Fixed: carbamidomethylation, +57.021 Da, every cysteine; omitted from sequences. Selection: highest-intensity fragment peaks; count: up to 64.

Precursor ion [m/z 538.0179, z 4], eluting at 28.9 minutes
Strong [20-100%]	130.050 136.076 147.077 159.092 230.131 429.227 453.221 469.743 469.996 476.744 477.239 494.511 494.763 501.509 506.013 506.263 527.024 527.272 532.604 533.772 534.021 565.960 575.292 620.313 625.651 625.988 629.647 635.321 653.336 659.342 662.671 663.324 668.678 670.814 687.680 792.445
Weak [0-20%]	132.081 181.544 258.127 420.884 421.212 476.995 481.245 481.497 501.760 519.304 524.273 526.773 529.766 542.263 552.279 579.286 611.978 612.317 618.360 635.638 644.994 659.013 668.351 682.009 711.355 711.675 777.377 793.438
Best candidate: AWRNRCQNRDVRQYVQ - high
Modified residues: only the fixed ones
Formula: C89H141N35O26S
Theoretical neutral mass: 2148.0508 Da
Precursor error: -3.8 ppm
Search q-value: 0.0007
Organism: Homo sapiens
Residues the ladder does not order: A1-W2, N4-C6, Q7-D10, V11-Y14
Matched peaks:
m/z 130.050: y1-NH3
m/z 136.076: Y immonium
m/z 147.077: y1
m/z 159.092: W immonium
m/z 230.131: a2
m/z 258.127: b2
m/z 453.221: b10+++
m/z 533.772: parent-NH3++++
m/z 534.021: parent-NH3++++ isotope
m/z 579.286: y13+++
m/z 635.321: b14+++
m/z 653.336: y10++
m/z 668.351: b15+++
m/z 670.814: b10-NH3++
m/z 792.445: y6

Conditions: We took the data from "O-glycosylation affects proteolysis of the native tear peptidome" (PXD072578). This one is from Homo sapiens. The sample: material: tear fluid; extract: endogenous peptides (10 kDa filtrate). Take into account that no protease digestion was applied to these peptides. Note that the data were acquired on Orbitrap Eclipse with HCD fragmentation.